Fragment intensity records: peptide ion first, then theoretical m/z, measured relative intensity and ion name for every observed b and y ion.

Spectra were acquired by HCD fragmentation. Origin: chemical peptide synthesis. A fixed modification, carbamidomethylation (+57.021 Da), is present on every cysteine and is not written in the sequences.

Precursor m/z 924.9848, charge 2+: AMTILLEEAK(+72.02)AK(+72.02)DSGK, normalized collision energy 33
147.113 [314] "y(1)+"
203.085 [329] "b(2)+"
204.134 [248] "y(2)+"
291.166 [351] "y(3)+"
304.133 [803] "b(3)+"
406.193 [533] "y(4)+"
417.217 [369] "b(4)+"
530.301 [198] "b(5)+"
606.309 [649] "y(5)+"
677.346 [773] "y(6)+"
877.463 [450] "y(7)+"
948.500 [584] "y(8)+"
1077.542 [530] "y(9)+"
1206.585 [999] "y(10)+"
1319.669 [737] "y(11)+"
1432.753 [408] "y(12)+"

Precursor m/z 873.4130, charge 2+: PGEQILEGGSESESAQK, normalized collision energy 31
147.113 [215] "y(1)+"
155.081 [164] "b(2)+"
275.171 [158] "y(2)+"
284.124 [393] "b(3)+"
346.208 [112] "y(3)+"
412.183 [999] "b(4)+"
433.241 [165] "y(4)+"
525.267 [494] "b(5)+"
562.283 [59] "y(5)+"
611.283 [59] "y(12)++"
638.351 [277] "b(6)+"
649.315 [62] "y(6)+"
731.855 [51] "y(14)++"
767.393 [146] "b(7)+"
778.358 [26] "y(7)+"
824.415 [74] "b(8)+"
865.390 [204] "y(8)+"
881.436 [59] "b(9)+"
922.411 [89] "y(9)+"
968.468 [13] "b(10)+"
979.433 [600] "y(10)+"
1097.511 [18] "b(11)+"
1108.475 [392] "y(11)+"
1184.543 [17] "b(12)+"
1221.559 [492] "y(12)+"
1313.586 [21] "b(13)+"
1334.643 [123] "y(13)+"
1400.618 [6] "b(14)+"
1462.702 [5] "y(14)+"
1591.745 [16] "y(15)+"
1648.766 [24] "y(16)+"

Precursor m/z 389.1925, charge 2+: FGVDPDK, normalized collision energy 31
147.113 [690] "y(1)+"
205.097 [318] "b(2)+"
262.140 [130] "y(2)+"
287.148 [20] "y(5)++"
304.166 [55] "b(3)+"
359.193 [999] "y(3)+"
419.193 [96] "b(4)+"
474.219 [241] "y(4)+"
516.245 [2] "b(5)+"
573.288 [198] "y(5)+"
630.309 [899] "y(6)+"
631.272 [15] "b(6)+"

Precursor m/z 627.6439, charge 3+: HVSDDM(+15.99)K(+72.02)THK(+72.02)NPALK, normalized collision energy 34
147.113 [552] "y(1)+"
237.135 [999] "b(2)+"
260.197 [390] "y(2)+"
324.167 [42] "b(3)+"
331.234 [64] "y(3)+"
351.132 [17] "b(6)++"
428.287 [351] "y(4)+"
439.194 [57] "b(4)+"
440.256 [112] "y(7)++"
490.780 [21] "y(8)++"
501.713 [27] "b(8)++"
542.330 [210] "y(5)+"
554.221 [135] "b(5)+"
570.243 [32] "b(9)++"
590.838 [25] "y(9)++"
664.356 [79] "y(10)++"
670.301 [133] "b(10)++"
701.256 [33] "b(6)+"
721.869 [86] "y(11)++"
727.322 [721] "b(11)++"
742.446 [230] "y(6)+"
775.849 [134] "b(12)++"
779.383 [172] "y(12)++"
811.367 [220] "b(13)++"
822.898 [431] "y(13)++"
867.909 [43] "b(14)++"
872.433 [205] "y(14)++"
879.505 [255] "y(7)+"
901.372 [51] "b(7)+"
980.552 [215] "y(8)+"
1002.420 [54] "b(8)+"
1180.668 [46] "y(9)+"
1339.595 [34] "b(10)+"

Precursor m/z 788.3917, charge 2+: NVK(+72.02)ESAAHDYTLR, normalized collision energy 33
175.119 [274] "y(1)+"
214.119 [249] "b(2)+"
288.203 [99] "y(2)+"
389.251 [114] "y(3)+"
402.704 [49] "y(6)++"
414.235 [527] "b(3)+"
438.222 [25] "y(7)++"
517.257 [139] "y(9)++"
543.277 [216] "b(4)+"
552.314 [523] "y(4)+"
581.778 [35] "y(10)++"
667.341 [258] "y(5)+"
681.836 [423] "y(11)++"
701.336 [28] "b(12)++"
701.346 [28] "b(6)+"
731.370 [80] "y(12)++"
804.400 [508] "y(6)+"
875.437 [501] "y(7)+"
909.442 [28] "b(8)+"
946.474 [352] "y(8)+"
1024.469 [64] "b(9)+"
1033.506 [915] "y(9)+"
1162.549 [999] "y(10)+"
1362.665 [777] "y(11)+"

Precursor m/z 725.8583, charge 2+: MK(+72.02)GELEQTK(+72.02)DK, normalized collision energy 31
147.113 [249] "y(1)+"
262.140 [184] "y(2)+"
332.164 [574] "b(2)+"
389.185 [124] "b(3)+"
462.256 [181] "y(3)+"
467.248 [67] "y(7)++"
495.234 [172] "b(8)++"
518.228 [58] "b(4)+"
531.769 [40] "y(8)++"
560.280 [37] "y(9)++"
660.338 [243] "y(10)++"
691.362 [164] "y(5)+"
820.405 [133] "y(6)+"
933.489 [229] "y(7)+"
989.461 [99] "b(8)+"
1062.531 [155] "y(8)+"
1119.553 [999] "y(9)+"
1189.577 [68] "b(9)+"
1319.669 [67] "y(10)+"

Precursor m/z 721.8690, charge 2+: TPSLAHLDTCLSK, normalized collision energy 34
147.113 [999] "y(1)+"
199.108 [135] "b(2)+"
234.145 [452] "y(2)+"
286.140 [85] "b(3)+"
347.229 [234] "y(3)+"
608.307 [557] "y(5)+"
836.418 [405] "y(7)+"

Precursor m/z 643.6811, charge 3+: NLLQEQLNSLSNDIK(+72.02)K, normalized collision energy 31
147.113 [482] "y(1)+"
228.134 [999] "b(2)+"
341.218 [369] "b(3)+"
347.229 [272] "y(2)+"
575.340 [247] "y(4)+"
776.415 [369] "y(6)+"
1040.537 [133] "b(9)+"
1090.574 [230] "y(9)+"
1331.717 [227] "y(11)+"

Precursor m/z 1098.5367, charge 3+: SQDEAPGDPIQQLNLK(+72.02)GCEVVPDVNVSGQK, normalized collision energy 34
147.113 [33] "y(1)+"
216.098 [130] "b(2)+"
331.125 [100] "b(3)+"
332.193 [55] "y(3)+"
419.225 [227] "y(4)+"
460.167 [77] "b(4)+"
472.246 [33] "y(9)++"
518.293 [72] "y(5)+"
531.205 [121] "b(5)+"
632.336 [121] "y(6)+"
731.405 [126] "y(7)+"
800.306 [42] "b(8)+"
846.432 [35] "y(8)+"
943.484 [999] "y(9)+"
1010.443 [44] "b(10)+"
1042.553 [243] "y(10)+"
1141.621 [74] "y(11)+"
1270.664 [31] "y(12)+"
1606.771 [32] "b(15)+"

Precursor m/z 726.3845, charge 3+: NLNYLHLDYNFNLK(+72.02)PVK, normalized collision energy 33
147.113 [368] "y(1)+"
228.134 [392] "b(2)+"
246.181 [56] "y(2)+"
342.177 [73] "b(3)+"
343.234 [999] "y(3)+"
505.241 [47] "b(4)+"
543.350 [343] "y(4)+"
618.325 [129] "b(5)+"
630.804 [38] "b(10)++"
656.434 [162] "y(5)+"
770.477 [228] "y(6)+"
780.414 [194] "y(12)++"
868.468 [43] "b(7)+"
917.545 [165] "y(7)+"
966.486 [43] "b(15)++"
975.510 [78] "y(15)++"
983.495 [112] "b(8)+"
1031.588 [88] "y(8)+"
1194.652 [76] "y(9)+"
1260.601 [115] "b(10)+"
1309.679 [169] "y(10)+"
1407.669 [84] "b(11)+"
1422.763 [229] "y(11)+"
1559.822 [91] "y(12)+"

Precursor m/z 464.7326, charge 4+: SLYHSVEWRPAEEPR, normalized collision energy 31
136.589 [4] "y(2)++"
175.119 [133] "y(1)+"
201.123 [101] "b(2)+"
251.126 [3] "b(4)++"
272.172 [999] "y(2)+"
347.514 [9] "y(8)+++"
349.677 [7] "y(6)++"
364.187 [20] "b(3)+"
401.214 [26] "y(3)+"
419.212 [11] "b(10)+++"
427.728 [3] "y(7)++"
498.248 [91] "y(12)+++"
501.246 [2] "b(4)+"
520.767 [107] "y(8)++"
530.257 [1] "y(4)+"
552.602 [104] "y(13)+++"
585.289 [93] "y(9)++"
588.278 [10] "b(5)+"
590.297 [84] "y(14)+++"
634.823 [56] "y(10)++"
663.833 [3] "b(11)++"
678.339 [253] "y(11)++"
698.347 [15] "y(6)+"
728.354 [4] "b(12)++"
746.868 [47] "y(12)++"
828.400 [13] "y(13)++"
841.402 [2] "b(14)++"
1158.569 [1] "b(9)+"
1169.570 [4] "y(9)+"